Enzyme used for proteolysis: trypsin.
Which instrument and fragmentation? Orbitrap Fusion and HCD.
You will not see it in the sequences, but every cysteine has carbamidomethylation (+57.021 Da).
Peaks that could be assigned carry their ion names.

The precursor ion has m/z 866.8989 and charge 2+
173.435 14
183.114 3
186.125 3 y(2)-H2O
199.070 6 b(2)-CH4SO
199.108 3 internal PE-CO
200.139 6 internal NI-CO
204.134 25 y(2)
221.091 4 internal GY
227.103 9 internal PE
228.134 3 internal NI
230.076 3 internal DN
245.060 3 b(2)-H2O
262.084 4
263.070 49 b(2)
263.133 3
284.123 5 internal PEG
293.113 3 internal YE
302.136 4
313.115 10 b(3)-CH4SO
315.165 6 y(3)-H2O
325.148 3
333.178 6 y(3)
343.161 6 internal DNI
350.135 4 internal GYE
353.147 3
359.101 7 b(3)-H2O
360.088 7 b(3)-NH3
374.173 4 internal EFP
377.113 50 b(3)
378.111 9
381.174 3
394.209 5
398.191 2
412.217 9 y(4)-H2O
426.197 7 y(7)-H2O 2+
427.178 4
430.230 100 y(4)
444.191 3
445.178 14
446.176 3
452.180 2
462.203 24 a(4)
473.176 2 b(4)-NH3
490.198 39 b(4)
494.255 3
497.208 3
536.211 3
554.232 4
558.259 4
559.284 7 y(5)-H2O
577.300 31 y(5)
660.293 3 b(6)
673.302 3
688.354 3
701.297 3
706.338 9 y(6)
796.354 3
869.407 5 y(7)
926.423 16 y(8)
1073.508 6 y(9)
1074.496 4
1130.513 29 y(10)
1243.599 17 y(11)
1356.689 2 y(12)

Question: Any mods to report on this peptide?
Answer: Yes. To be listed: oxidation on M1.

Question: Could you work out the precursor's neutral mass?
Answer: The neutral mass is 1731.783 Da, from (m/z − 1.00728) × 2.

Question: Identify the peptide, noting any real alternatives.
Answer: M[+15.9949]DNILGFGYEFPEGK 99%

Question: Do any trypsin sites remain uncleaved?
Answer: Zero missed sites.

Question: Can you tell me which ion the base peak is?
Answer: m/z 430.230 is labelled y(4), which refers to the last 4 residues (PEGK), charge 1+.

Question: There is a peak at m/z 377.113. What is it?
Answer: m/z 377.113 represents b(3), namely the first 3 residues (MDN), charge 1+.